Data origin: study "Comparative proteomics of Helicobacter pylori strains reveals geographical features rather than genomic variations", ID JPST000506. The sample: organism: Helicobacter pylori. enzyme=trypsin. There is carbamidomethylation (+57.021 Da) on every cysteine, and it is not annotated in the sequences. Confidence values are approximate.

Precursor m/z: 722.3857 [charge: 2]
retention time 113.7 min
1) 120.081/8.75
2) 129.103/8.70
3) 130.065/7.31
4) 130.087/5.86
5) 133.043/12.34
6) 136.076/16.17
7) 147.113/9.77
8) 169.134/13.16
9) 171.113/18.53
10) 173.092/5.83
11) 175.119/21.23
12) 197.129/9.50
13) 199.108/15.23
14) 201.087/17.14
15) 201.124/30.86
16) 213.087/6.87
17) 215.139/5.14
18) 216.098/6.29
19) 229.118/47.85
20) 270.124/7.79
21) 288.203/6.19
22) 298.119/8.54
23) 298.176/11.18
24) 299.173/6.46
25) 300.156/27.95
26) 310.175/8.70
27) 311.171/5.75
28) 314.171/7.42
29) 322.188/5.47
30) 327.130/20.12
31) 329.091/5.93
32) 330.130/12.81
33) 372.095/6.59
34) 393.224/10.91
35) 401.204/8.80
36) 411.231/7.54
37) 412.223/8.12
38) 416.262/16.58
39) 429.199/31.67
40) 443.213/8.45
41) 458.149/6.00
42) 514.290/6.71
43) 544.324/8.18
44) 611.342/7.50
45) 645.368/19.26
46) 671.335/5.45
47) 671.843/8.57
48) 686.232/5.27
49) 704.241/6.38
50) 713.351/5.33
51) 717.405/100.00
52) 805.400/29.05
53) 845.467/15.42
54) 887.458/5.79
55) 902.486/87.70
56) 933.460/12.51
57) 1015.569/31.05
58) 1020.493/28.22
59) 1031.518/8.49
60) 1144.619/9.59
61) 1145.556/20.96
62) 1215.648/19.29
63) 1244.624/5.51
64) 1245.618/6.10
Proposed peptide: VEAEIGQPQVAFR (secure, 99%)
Modified residues: none
Matched intensity: 56%
Cleavages seen: 9 of 12
Precursor neutral mass: 1442.757 Da
Order not fixed by the main ion series: V1-E2, P8-V10
Peak annotations:
- F immonium, 120.081
- int. IG, 171.113
- int. EA-CO, 173.092
- y1, 175.119
- int. EA, 201.087
- a2, 201.124
- b2, 229.118
- int. IGQ, 299.173
- b3, 300.156
- int. AEI, 314.171
- y2, 322.188
- int. EAE, 330.130
- y3, 393.224
- a4, 401.204
- b4, 429.199
- int. EAEI, 443.213
- y6, 717.405
- y7, 845.467
- y8, 902.486
- y9, 1015.569
- y10, 1144.619
- y11, 1215.648
Probable co-eluting peptide: TPVNGSFESITYK, charge 2, m/z 721.86; its peaks: y1 147.113, b2 199.108, b3 298.176, y2 310.175, b4 412.223, y5 611.342, y7 887.458, y11 1244.624